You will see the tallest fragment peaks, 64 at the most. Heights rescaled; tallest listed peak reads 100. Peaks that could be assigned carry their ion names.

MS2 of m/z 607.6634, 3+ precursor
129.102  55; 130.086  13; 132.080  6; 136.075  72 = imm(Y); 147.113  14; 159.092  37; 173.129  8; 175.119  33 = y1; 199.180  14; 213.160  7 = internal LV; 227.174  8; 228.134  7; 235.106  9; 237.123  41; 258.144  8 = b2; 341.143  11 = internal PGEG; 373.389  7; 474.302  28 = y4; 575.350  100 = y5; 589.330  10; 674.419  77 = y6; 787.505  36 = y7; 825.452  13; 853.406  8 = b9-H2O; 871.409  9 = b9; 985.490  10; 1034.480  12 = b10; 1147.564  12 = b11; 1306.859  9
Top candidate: KEPGEGATTYLVTSVLR [0.90]
Mods: none; Calculated mass: 1819.9680 Da; Order not fixed by the main ion series: K1-E2, P3-T9, S14-L16

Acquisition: Proteolytic enzyme: trypsin. The instrument was Q Exactive Plus.